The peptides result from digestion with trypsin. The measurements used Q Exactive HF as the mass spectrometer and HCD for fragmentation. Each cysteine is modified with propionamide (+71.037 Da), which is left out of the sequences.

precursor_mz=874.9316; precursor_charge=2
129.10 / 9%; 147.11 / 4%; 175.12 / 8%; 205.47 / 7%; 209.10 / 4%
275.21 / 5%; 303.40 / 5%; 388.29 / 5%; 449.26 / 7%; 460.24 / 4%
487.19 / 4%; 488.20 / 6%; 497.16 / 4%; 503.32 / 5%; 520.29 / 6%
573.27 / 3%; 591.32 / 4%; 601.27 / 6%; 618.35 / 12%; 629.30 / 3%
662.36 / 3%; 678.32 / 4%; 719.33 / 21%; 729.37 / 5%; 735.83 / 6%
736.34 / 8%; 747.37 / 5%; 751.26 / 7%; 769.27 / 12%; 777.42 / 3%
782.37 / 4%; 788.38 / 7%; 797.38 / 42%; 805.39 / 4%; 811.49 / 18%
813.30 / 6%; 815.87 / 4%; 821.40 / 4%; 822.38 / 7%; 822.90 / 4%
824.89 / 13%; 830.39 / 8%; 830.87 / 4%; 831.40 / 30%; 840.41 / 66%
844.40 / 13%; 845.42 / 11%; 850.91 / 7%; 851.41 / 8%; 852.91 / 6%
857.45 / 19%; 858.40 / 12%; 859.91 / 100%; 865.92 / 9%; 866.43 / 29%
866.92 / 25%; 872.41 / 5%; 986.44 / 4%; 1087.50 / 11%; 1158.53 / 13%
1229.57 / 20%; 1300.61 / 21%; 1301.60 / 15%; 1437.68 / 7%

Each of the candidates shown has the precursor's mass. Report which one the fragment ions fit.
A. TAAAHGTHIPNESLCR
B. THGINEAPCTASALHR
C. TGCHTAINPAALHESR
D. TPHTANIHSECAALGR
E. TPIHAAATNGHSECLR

E, TPIHAAATNGHSECLR. Ion matches (b and y): 3 for A, 3 for B, 1 for C, 1 for D and 14 for E.

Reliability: confident
Peaks accounted for:
y_1 175.12
y_5 678.32
y_7 872.41
y_8 986.44
y_9 1087.50
y_10 1158.53
y_11 1229.57
y_12 1300.61
y_13 1437.68
y_13++ 719.33
b_4 449.26
b_5 520.29
b_6 591.32
b_7 662.36
y_4-H2O 573.27
y_6-H2O 797.38
precursor-H2O++ 865.92
precursor-NH3++ 866.43